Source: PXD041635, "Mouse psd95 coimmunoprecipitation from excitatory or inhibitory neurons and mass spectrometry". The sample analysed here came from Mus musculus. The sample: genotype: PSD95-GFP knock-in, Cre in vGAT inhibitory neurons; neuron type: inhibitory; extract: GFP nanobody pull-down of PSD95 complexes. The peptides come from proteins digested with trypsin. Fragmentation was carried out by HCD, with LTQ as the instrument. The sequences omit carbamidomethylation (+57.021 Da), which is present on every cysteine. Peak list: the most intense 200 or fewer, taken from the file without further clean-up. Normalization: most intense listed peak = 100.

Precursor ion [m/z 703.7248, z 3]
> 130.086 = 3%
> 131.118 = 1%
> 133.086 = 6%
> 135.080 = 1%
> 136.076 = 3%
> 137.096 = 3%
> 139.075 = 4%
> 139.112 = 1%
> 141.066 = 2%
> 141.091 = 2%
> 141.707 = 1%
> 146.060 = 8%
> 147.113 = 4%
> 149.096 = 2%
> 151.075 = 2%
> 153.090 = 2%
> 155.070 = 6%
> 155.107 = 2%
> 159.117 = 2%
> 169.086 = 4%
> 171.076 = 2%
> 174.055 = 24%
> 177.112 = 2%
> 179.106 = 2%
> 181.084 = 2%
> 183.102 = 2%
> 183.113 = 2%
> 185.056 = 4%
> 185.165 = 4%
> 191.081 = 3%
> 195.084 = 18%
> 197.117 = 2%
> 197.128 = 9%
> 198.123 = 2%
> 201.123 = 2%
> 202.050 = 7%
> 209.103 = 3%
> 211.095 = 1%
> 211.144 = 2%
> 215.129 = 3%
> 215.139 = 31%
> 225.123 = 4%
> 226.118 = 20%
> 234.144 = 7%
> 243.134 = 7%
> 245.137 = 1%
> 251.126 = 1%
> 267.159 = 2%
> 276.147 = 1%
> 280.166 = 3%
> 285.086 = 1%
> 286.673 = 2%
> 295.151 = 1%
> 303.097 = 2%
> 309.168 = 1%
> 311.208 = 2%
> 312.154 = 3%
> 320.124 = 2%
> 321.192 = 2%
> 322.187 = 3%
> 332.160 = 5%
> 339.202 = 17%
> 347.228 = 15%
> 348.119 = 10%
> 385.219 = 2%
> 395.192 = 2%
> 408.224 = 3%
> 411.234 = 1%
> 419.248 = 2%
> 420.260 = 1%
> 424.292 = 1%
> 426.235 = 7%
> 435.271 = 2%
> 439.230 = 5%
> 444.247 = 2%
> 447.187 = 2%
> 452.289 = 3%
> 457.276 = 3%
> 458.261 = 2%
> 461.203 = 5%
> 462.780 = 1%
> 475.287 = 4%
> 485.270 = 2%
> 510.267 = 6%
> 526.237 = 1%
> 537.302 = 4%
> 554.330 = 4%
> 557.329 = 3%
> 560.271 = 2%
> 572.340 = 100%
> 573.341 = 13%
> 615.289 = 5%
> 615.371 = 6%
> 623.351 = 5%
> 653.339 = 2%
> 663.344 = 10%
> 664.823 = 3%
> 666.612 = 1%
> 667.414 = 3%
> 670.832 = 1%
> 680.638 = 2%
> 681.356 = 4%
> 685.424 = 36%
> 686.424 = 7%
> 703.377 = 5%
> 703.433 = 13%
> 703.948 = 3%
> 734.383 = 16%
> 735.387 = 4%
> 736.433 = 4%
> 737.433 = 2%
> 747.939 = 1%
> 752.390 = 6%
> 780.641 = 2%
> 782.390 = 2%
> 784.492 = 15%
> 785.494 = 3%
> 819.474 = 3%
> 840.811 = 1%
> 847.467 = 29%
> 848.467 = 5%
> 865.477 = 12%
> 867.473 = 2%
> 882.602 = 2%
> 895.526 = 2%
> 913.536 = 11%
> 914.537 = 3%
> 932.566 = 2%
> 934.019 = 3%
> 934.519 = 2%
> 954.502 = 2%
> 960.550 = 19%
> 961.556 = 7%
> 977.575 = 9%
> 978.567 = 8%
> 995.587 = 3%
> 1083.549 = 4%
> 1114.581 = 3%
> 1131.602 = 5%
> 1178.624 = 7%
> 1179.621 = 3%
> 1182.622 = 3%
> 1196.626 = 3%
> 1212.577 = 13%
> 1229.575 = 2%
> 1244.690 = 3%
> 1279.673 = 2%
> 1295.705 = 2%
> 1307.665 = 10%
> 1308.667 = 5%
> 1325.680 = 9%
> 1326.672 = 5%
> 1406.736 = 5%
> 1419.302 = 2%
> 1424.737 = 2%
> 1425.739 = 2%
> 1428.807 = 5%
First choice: ELSTLHALLW(diox)EVLPQLSK [0.90]
Modified residues: dioxidation on W10
Error: +0.4 ppm
Matched intensity: 66%
Bonds covered: 13 of 17
Taxon: Mus musculus
Precursor neutral mass: 2108.153 Da
Fragment annotation: y(1)-NH3 = 130.086, y(1) = 147.113, int. LS-H2O = 183.113, int. PQ-CO = 198.123, int. LS = 201.123, int. HA = 209.103, int. LP = 211.144, a(2) = 215.139, b(2)-H2O = 225.123, int. PQ = 226.118, y(2) = 234.144, b(2) = 243.134, y(5)(2+) = 286.673, b(3)-H2O = 312.154, int. W(diox)E-CO = 320.124, int. LHA = 322.187, int. LW(diox) = 332.160, int. LPQ = 339.202, y(3) = 347.228, int. W(diox)E = 348.119, int. PQLS = 426.235, int. LHAL = 435.271, int. STLH = 439.230, int. W(diox)EV = 447.187, int. LPQL = 452.289, y(8)(2+) = 457.276, y(4)-NH3 = 458.261, int. LW(diox)E = 461.203, y(4) = 475.287, y(5)-H2O = 554.330, int. LW(diox)EV = 560.271, y(5) = 572.340, y(5) iso1 = 573.341, b(11)(2+) = 663.344, y(6)-H2O = 667.414, b(6) = 681.356, y(6) = 685.424, y(6) iso1 = 686.424, b(7)-H2O = 734.383, b(7)-H2O iso1 = 735.387, b(7) = 752.390, y(7) = 784.492, y(7) iso1 = 785.494, b(8)-H2O = 847.467, b(8)-H2O iso1 = 848.467, b(8) = 865.477, y(8)-H2O = 895.526, y(8) = 913.536, y(8) iso1 = 914.537, y(16)(2+) = 934.019, y(16)(2+) iso1 = 934.519, b(9)-H2O = 960.550, b(9)-H2O iso1 = 961.556, b(9) = 978.567, y(9)-NH3 = 1114.581, y(9) = 1131.602, b(10)-H2O = 1178.624, b(10)-H2O iso1 = 1179.621, b(10) = 1196.626, y(10) = 1244.690, b(11)-H2O = 1307.665, b(11)-H2O iso1 = 1308.667, b(11) = 1325.680, b(11) iso1 = 1326.672, b(12)-H2O = 1406.736, b(12) = 1424.737, b(12) iso1 = 1425.739, y(12) = 1428.807